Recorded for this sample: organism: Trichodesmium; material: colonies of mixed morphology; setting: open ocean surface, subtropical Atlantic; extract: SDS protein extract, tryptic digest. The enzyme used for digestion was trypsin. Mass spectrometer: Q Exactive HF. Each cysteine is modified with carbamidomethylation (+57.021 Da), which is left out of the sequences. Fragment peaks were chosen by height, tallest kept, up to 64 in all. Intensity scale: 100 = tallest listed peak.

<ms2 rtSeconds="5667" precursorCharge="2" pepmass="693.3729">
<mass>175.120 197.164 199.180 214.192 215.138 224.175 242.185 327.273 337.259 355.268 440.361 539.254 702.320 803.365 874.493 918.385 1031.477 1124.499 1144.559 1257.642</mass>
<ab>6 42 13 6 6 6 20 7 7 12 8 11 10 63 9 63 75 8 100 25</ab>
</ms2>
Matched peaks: {"175.12": "y1", "539.25": "y5", "702.32": "y6", "803.37": "y7", "918.39": "y8", "1031.48": "y9", "1144.56": "y10", "1257.64": "y11", "242.19": "b2", "355.27": "b3", "224.18": "b2-H2O", "337.26": "b3-H2O", "214.19": "a2", "327.27": "a3"}
Candidate peptides:
- KIIIDTYGGYSR, probability 0.99
Calculated mass: 1384.7351 Da
Precursor mass error: -2.8 ppm
Explained intensity: 83%
Bonds covered: 8 of 11
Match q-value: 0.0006
Neutral mass: 1384.731 Da
Stretches of unproven order: G8-S11